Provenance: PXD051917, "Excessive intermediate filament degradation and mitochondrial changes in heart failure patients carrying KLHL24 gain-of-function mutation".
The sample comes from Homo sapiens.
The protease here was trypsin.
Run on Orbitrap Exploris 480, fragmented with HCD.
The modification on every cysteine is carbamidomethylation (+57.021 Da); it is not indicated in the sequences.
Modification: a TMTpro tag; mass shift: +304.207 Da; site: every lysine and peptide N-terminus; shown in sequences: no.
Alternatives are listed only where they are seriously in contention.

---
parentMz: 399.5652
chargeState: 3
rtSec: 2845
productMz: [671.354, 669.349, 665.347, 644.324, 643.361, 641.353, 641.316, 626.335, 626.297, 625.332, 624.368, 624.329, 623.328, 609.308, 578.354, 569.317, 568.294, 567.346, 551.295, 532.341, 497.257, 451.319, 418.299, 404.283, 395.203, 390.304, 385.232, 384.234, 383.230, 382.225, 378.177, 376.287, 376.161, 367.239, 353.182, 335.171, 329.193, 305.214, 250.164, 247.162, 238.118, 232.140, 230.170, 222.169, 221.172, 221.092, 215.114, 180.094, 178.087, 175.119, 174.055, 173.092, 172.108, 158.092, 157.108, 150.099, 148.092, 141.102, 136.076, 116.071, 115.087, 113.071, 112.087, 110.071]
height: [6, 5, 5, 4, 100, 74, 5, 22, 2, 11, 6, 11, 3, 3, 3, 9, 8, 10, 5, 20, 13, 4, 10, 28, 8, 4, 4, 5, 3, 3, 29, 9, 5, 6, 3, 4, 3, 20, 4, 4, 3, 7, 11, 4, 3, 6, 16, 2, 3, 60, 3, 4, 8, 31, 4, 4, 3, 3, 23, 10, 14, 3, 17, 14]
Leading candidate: LNPAANHR [99%]
Modified residues: only the fixed ones | Elemental formula: C45[13C]7H86N16[15N]2O14 | Precursor mass error: -0.7 ppm | From protein: Glycerophosphodiester phosphodiesterase 1 (GDE1, Q9NZC3) | Position in protein: 137-144 | Species: Homo sapiens | Measured neutral mass: 1195.674 Da | Stretches of unproven order: A5-H7
Peak labels: 110.071 immonium H; 112.087 immonium R-NH3; 157.108 y1-H2O; 158.092 y1-NH3; 175.119 y1; 305.214 tag ion; 390.304 a1; 418.299 b1; 497.257 y4; 532.341 b2; 568.294 y5; 665.347 y6